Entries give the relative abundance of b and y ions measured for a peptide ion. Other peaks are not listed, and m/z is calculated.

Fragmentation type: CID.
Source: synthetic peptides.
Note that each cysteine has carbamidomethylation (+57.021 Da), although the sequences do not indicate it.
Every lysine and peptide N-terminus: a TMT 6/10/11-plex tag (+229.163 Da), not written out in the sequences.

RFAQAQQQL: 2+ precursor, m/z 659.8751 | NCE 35
260.160 3 y2
366.721 4 b4²⁺
386.271 10 b1
388.219 6 y3
402.240 4 b5²⁺
466.269 27 b6²⁺
516.278 18 y4
530.298 79 b7²⁺
533.340 5 b2
587.315 9 y5
594.328 100 b8²⁺
604.377 56 b3
715.373 19 y6
732.435 24 b4
786.410 13 y7
803.473 19 b5
931.531 37 b6
933.479 3 y8
1059.590 29 b7
1187.648 1 b8

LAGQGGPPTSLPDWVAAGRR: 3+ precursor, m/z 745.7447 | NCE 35
230.143 10 y4²⁺
265.662 2 y5²⁺
315.196 4 y6²⁺
331.220 1 y2
343.254 10 b1
388.242 2 y3
408.235 100 y7²⁺
414.291 8 b2
459.279 4 y4
465.749 2 y8²⁺
471.313 5 b3
514.275 15 y9²⁺
530.316 15 y5
570.817 4 y10²⁺
599.371 11 b4
614.333 5 y11²⁺
629.384 5 y6
656.393 11 b5
664.857 2 y12²⁺
713.414 65 b6
761.910 8 y14²⁺
790.421 10 y15²⁺
810.467 3 b7
815.464 11 y7
818.931 7 y16²⁺
882.961 3 y17²⁺
907.520 2 b8
911.471 11 y18²⁺
930.490 3 y8
946.990 38 y19²⁺
1008.568 4 b9
1027.543 13 y9
1031.058 25 b19²⁺
1095.600 5 b10
1208.684 17 b11
1420.763 32 b13

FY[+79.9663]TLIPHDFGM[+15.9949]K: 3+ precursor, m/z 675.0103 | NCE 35
376.276 5 y1
377.239 1 b1
490.247 10 y6²⁺
523.311 2 y2
538.773 74 y7²⁺
580.333 11 y3
591.302 8 b7²⁺
595.315 5 y8²⁺
620.268 2 b2
648.815 22 b8²⁺
721.316 2 b3
722.349 8 b9²⁺
727.401 14 y4
750.860 2 b10²⁺
824.378 4 b11²⁺
834.400 19 b4
842.428 19 y5
947.484 100 b5
979.487 3 y6
1076.540 4 y7

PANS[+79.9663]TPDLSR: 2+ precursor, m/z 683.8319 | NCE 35
262.151 6 y2
294.161 1 y5²⁺
327.223 2 b1
344.685 2 y6²⁺
375.235 100 y3
398.260 16 b2
428.184 6 y7²⁺
485.206 3 y8²⁺
490.262 11 y4
512.303 28 b3
520.724 5 y9²⁺
587.315 69 y5
688.362 35 y6
780.349 6 b5
855.361 6 y7
877.402 8 b6
969.404 4 y8
992.429 42 b7
1040.441 7 y9
1105.513 6 b8
1192.545 9 b9

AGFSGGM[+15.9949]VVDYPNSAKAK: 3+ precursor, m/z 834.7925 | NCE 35
301.207 2 b1
358.229 1 b2
376.276 5 y1
402.789 3 y3²⁺
438.308 2 y4²⁺
447.313 4 y2
481.824 6 y5²⁺
505.297 6 b3
538.845 3 y6²⁺
587.371 26 y7²⁺
592.329 4 b4
649.351 2 b5
668.903 100 y8²⁺
706.372 4 b6
726.417 9 y9²⁺
775.951 5 y10²⁺
804.571 5 y3
853.408 4 b7
875.608 3 y4
927.513 2 y13²⁺
952.476 5 b8
956.024 2 y14²⁺
962.640 3 y5
999.540 5 y15²⁺
1028.532 6 b16²⁺
1051.544 3 b9
1064.051 2 b17²⁺
1073.074 1 y16²⁺
1076.683 2 y6
1101.585 2 y17²⁺
1166.571 34 b10
1173.736 32 y7
1329.635 5 b11
1336.799 3 y8
1451.826 2 y9

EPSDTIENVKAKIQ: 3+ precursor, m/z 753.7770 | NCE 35
359.213 22 b1
523.360 6 y5²⁺
543.298 2 b3
572.895 7 y6²⁺
617.418 6 y3
629.916 26 y7²⁺
658.325 38 b4
688.456 13 y4
694.437 8 y8²⁺
759.372 5 b5
786.438 15 b10²⁺
801.503 51 y10²⁺
821.956 17 b11²⁺
859.017 3 y11²⁺
872.456 7 b6
902.533 2 y12²⁺
951.059 100 y13²⁺
1000.585 2 b12²⁺
1001.499 11 b7
1045.713 10 y5
1115.542 3 b8
1144.782 2 y6
1214.610 4 b9
1258.825 2 y7
1387.867 2 y8

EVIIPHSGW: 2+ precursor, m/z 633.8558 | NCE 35
205.097 2 y1
349.151 2 y3
359.213 2 b1
458.281 5 b2
459.784 35 b6²⁺
486.210 4 y4
503.300 40 b7²⁺
531.811 22 b8²⁺
571.365 21 b3
583.262 49 y5
684.449 100 b4
696.346 3 y6
781.502 3 b5
809.430 1 y7
908.499 1 y8
918.561 12 b6

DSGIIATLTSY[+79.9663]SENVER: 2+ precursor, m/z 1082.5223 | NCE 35
345.197 33 b1
403.230 3 y3
432.229 12 b2
489.251 41 b3
517.273 25 y4
582.732 1 y9²⁺
602.335 83 b4
646.315 6 y5
689.798 1 y11²⁺
715.419 100 b5
733.348 21 y6
781.859 4 y13²⁺
786.456 68 b6
838.401 2 y14²⁺
866.911 3 y15²⁺
887.504 48 b7
910.427 2 y16²⁺
976.377 24 y7
1000.588 45 b8
1063.409 28 y8
1101.635 12 b9
1164.457 72 y9
1188.667 7 b10
1277.541 33 y10
1378.589 56 y11
1431.697 35 b11
1449.626 69 y12
1518.729 2 b12
1562.710 46 y13
1647.772 11 b13
1675.794 8 y14
1732.815 10 y15
1761.815 7 b14
1819.847 34 y16
1860.883 5 b15
1989.926 21 b16

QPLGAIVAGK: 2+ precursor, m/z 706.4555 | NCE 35
358.229 46 b1
376.276 6 y1
433.297 17 y2
455.282 3 b2
504.334 23 y3
527.845 4 y9²⁺
568.366 8 b3
603.403 25 y4
625.387 7 b4
696.424 7 b5
716.487 11 y5
787.524 7 y6
809.508 15 b6
844.545 20 y7
908.577 11 b7
957.629 4 y8
979.614 10 b8
1036.635 5 b9
1054.682 100 y9